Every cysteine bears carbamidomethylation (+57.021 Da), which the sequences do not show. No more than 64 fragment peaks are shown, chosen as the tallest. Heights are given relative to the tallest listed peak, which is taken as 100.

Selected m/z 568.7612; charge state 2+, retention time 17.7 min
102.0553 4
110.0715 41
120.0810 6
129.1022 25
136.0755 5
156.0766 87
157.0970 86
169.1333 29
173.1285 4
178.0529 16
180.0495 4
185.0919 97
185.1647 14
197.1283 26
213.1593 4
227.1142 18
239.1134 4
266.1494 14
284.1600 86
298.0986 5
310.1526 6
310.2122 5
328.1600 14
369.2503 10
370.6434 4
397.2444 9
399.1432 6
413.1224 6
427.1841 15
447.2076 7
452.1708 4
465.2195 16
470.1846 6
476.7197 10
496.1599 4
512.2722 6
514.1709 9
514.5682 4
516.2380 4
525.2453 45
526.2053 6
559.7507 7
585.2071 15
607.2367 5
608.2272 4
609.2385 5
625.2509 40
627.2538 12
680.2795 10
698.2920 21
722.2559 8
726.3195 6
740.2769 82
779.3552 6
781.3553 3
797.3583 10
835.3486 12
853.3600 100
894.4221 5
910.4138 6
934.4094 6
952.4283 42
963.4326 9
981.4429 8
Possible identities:
- SPVIDCHTAH	confident
Formula: C47H73N15O16S; Monoisotopic mass: 1135.5080 Da; Error: -0.2 ppm; Matched intensity: 84%; Cleavages seen: 9 of 9; Organism: Homo sapiens; Precursor neutral mass: 1135.508 Da; Specificity: one end was not made by the enzyme
Peak annotations: {"y1": 156.0766, "y2": 227.1142, "y3": 328.1600, "y4": 465.2195, "y5": 625.2509, "y6": 740.2769, "y6(2+)": 370.6434, "y7": 853.3600, "y7(2+)": 427.1841, "y8": 952.4283, "y8(2+)": 476.7197, "y9(2+)": 525.2453, "b2": 185.0919, "b3": 284.1600, "b4": 397.2444, "b5": 512.2722, "b8": 910.4138, "b9": 981.4429, "y3-H2O": 310.1526, "y4-H2O": 447.2076, "y5-H2O": 607.2367, "y7-H2O": 835.3486, "y9-H2O(2+)": 516.2380, "b3-H2O": 266.1494, "b9-H2O": 963.4326, "a2": 157.0970, "a4": 369.2503, "precursor-H2O(2+)": 559.7507, "internal PV-CO": 169.1333, "internal VI-CO": 185.1647, "internal PV": 197.1283, "internal VI": 213.1593, "internal HT": 239.1134, "internal CH": 298.0986, "internal PVI": 310.2122, "internal CHT": 399.1432, "internal DCH": 413.1224, "internal CHTA": 470.1846, "internal DCHT": 514.1709, "internal IDCH": 526.2053, "H immonium": 110.0715}

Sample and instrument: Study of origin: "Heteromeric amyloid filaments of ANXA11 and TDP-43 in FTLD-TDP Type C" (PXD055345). The sample was prepared from Homo sapiens. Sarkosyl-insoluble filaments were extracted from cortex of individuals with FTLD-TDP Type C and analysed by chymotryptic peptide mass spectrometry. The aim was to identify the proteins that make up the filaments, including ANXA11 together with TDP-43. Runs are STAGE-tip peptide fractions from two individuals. The sample: material: prefrontal cortex, sarkosyl-insoluble filament extract; clinical group: FTLD-TDP type C; extract: sarkosyl-insoluble, chymotrypsin digest; fraction: 1. Protein cleavage by chymotrypsin. Fragment spectra were generated by HCD and measured on Q Exactive Plus.